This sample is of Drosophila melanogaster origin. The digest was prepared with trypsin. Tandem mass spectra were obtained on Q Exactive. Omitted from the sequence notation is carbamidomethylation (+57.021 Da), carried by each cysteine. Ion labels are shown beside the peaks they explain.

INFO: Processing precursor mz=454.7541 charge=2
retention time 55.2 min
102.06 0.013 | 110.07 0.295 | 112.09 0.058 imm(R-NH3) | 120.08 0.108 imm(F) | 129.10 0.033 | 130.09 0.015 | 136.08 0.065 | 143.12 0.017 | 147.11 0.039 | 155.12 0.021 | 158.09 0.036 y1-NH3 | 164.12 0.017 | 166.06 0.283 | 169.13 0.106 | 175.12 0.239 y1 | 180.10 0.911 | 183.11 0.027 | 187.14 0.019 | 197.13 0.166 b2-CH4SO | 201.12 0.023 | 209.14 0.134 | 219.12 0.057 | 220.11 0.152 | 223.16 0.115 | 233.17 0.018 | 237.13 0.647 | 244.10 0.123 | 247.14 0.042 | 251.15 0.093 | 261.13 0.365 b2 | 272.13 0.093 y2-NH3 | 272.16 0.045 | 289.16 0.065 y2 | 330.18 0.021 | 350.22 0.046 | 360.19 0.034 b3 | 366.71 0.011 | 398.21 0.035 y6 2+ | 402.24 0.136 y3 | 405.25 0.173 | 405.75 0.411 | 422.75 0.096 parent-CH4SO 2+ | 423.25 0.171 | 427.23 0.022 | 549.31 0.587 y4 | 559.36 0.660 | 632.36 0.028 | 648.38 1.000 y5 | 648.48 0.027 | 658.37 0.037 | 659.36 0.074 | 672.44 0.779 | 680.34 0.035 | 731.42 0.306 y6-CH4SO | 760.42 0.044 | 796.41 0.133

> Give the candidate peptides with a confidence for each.
LM[+15.9949]VFINR - 0.99

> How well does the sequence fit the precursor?
Referenced to the computed m/z of 454.7548, the error is -1.4 ppm.

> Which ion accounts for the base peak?
The ion y5 gives the peak at m/z 648.38; it corresponds to the last 5 residues (VFINR), charge 1+.

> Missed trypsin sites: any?
Zero.

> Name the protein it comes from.
Cilia- and flagella-associated protein 43 (Dmel\CG17687, Q9VU57), residues 480 to 486; the same sequence is also encoded elsewhere (other genes: 1).